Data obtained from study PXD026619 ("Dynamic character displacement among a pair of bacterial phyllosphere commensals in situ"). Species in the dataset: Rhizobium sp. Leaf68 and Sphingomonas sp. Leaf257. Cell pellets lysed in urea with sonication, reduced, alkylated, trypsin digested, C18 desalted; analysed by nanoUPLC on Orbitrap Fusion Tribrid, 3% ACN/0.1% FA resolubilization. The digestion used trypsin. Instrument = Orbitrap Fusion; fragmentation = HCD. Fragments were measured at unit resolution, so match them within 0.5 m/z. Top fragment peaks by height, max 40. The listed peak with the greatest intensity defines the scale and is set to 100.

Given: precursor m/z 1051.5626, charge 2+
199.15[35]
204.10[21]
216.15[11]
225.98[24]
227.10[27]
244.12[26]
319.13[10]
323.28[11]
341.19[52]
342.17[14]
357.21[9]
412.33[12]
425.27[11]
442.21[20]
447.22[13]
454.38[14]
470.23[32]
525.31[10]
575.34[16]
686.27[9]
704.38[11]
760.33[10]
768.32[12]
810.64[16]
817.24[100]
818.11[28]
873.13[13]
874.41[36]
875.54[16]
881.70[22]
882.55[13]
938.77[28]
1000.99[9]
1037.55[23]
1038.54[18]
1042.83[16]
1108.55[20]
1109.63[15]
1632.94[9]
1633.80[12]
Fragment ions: 199.15 -> a2 | 204.10 -> y2 | 227.10 -> b2 | 319.13 -> y3 | 323.28 -> b3-H2O | 341.19 -> b3 | 442.21 -> a4 | 447.22 -> y4 | 470.23 -> b4 | 575.34 -> y5 | 686.27 -> y6-H2O | 704.38 -> y6 | 768.32 -> y15²⁺ | 817.24 -> y16²⁺ or y7 | 874.41 -> y8 | 875.54 -> y8 iso1 | 881.70 -> y17²⁺ | 938.77 -> y18²⁺ | 1037.55 -> y9 | 1038.54 -> y9 iso1 | 1042.83 -> parent-H2O²⁺ | 1108.55 -> y10 | 1109.63 -> y10 iso1 | 1632.94 -> y16 | 1633.80 -> y16 iso1
Match: IINEPTAAALAYGLEKQDGK (prob. 0.99)
Monoisotopic mass: 2101.1055 Da
Matched intensity: 73%
Backbone bonds with an ion: 12 of 19
Protein: Chaperone protein DnaK (dnaK, A0A7Y7QSV5)
Position in protein: 168-187
Measured neutral mass: 2101.111 Da
Order not fixed by the main ion series: T6-L10, G13-L14, G19-K20